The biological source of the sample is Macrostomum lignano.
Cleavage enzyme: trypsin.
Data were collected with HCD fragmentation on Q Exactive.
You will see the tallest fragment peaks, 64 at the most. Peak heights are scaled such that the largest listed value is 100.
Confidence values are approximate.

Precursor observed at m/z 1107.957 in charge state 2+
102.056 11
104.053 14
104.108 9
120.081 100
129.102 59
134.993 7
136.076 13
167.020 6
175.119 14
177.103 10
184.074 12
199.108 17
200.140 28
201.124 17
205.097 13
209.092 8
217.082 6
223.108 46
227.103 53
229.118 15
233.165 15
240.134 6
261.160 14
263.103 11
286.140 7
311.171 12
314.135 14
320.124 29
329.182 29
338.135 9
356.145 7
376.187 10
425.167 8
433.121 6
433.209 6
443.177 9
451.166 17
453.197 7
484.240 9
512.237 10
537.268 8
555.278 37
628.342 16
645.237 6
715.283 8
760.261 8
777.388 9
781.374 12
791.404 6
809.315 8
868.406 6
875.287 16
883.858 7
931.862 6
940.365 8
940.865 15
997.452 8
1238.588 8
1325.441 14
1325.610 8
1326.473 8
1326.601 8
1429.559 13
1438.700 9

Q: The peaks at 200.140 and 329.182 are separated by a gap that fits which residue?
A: Subtraction gives 129.042, which matches the residue mass of glutamate (E) (129.043).

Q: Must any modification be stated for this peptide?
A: No reportable modification.

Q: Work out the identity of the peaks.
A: y2+ at 223.11, b2+ at 200.14, b3+ at 329.18, b5+ at 555.28, b7+ at 781.37, b8+ at 868.41, b9+ at 997.45, b13+ at 1429.56, b13++ at 715.28, b15++ at 809.32, b17++ at 940.37, y2-H2O+ at 205.10, y4-H2O+ at 433.21, b3-H2O+ at 311.17, b5-H2O+ at 537.27, PES internal at 314.14, GFD internal at 320.12, EPE-H2O internal at 338.14, EPE internal at 356.15, FDL internal at 376.19, SDDD internal at 433.12, EPES internal at 443.18, DMGF internal at 451.17, EPEP internal at 453.20, KEPE internal at 484.24, PESESD internal at 645.24, immonium E at 102.06, immonium M at 104.05, immonium F at 120.08, b17++ M+1 at 940.87

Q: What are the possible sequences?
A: AKEPEPESESDDDMGFDLFG
Probability: 99%

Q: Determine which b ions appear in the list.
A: b2, b3, b5, b7, b8, b9, b13, b15 and b17.

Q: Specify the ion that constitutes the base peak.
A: What appears at m/z 120.081 is immonium F, namely the immonium ion of phenylalanine.

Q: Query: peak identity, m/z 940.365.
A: m/z 940.365 is b17++: the first 17 residues (AKEPEPESESDDDMGFD), charge 2+.

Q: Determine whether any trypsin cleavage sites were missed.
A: Missed after K2; count 1.